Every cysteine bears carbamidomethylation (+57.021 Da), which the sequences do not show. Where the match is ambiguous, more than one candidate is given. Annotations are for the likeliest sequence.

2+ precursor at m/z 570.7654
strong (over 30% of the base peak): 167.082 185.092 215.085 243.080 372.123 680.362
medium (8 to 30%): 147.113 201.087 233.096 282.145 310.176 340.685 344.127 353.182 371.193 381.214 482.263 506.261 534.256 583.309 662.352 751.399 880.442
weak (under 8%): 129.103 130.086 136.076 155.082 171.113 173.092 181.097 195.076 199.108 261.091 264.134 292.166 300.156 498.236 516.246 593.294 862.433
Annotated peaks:
ion	m/z
y1 +K	147.113
y2 +Y	310.176
y3 +A	381.214
y4 +T	482.263
y5 +T	583.309
y6 +P	680.362
y6++	340.685
y7 +A	751.399
y8 +E	880.442
b2 +EM	261.091
y1-H2O	129.103
y1-NH3	130.086
y2-H2O	292.166
y6-H2O	662.352
y8-H2O	862.433
b2-H2O	243.080
b3-H2O	372.123
a2	233.096
int TA-H2O	155.082
int PT-CO	171.113
int TA	173.092
int PT-H2O	181.097
int PT	199.108
int EA	201.087
int PTT-H2O	282.145
int PTT	300.156
int APTT	371.193
int PTTAY	534.256
imm. Y	136.076
Hits:
1. EMEAPTTAYK	very strong, 99%
Modified residues: none; Precursor mass error: -0.6 ppm; Cleavages seen: 8 of 9; From protein: Hematopoietic lineage cell-specific protein (HCLS1, P14317); Stretches of unproven order: E1-M2

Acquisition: Sample from Homo sapiens. Fragmentation mode: HCD.